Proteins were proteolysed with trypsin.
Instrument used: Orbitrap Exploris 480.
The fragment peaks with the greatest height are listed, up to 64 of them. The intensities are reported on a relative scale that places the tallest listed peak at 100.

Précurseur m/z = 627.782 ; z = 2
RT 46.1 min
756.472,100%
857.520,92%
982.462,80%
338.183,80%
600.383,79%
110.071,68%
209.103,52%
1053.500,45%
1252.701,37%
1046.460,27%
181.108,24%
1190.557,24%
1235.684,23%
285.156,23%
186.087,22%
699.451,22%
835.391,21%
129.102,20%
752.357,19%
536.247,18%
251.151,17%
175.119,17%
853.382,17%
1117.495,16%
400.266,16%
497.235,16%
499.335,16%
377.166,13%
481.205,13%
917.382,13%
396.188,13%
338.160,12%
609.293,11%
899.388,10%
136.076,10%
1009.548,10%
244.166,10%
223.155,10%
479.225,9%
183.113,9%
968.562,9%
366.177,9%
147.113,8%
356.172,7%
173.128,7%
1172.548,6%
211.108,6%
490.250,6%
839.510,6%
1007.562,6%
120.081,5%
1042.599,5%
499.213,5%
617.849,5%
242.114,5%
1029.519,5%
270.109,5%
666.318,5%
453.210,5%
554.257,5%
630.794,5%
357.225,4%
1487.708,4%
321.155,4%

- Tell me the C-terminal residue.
  Arginine [R].

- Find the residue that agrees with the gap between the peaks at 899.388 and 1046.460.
  The step is 147.072; phenylalanine (F) has residue mass 147.068 and matches it.

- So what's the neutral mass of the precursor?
  1253.549 Da, from (m/z − 1.00728) × 2.

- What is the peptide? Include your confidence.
  HAFM[Oxidation]GEIDYR
Probability correct: 0.99
Also possible: nothing close

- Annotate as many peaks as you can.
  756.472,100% none
857.520,92% none
982.462,80% y(8)-CH4SO
338.183,80% y(2)
600.383,79% none
110.071,68% Imm-H
209.103,52% b(2)
1053.500,45% y(9)-CH4SO
1252.701,37% none
1046.460,27% y(8)
181.108,24% a(2)
1190.557,24% none
1235.684,23% none
285.156,23% none
186.087,22% none
699.451,22% none
835.391,21% y(7)-CH4SO
129.102,20% none
752.357,19% y(6)
536.247,18% none
251.151,17% none
175.119,17% y(1)
853.382,17% b(8)-CH4SO
1117.495,16% y(9)
400.266,16% none
497.235,16% none
499.335,16% none
377.166,13% none
481.205,13% none
917.382,13% b(8)
396.188,13% none
338.160,12% b(3)-H2O
609.293,11% none
899.388,10% y(7)
136.076,10% Imm-Y
1009.548,10% none
244.166,10% none
223.155,10% none
479.225,9% none
183.113,9% none
968.562,9% none
366.177,9% none
147.113,8% none
356.172,7% b(3)
173.128,7% none
1172.548,6% none
211.108,6% none
490.250,6% none
839.510,6% none
1007.562,6% none
120.081,5% Imm-F
1042.599,5% none
499.213,5% none
617.849,5% none
242.114,5% none
1029.519,5% none
270.109,5% none
666.318,5% none
453.210,5% y(3)
554.257,5% none
630.794,5% none
357.225,4% none
1487.708,4% none
321.155,4% y(2)-NH3

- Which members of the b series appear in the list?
  b2, b3 and b8.

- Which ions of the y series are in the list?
  y1, y2, y3, y6, y7, y8 and y9.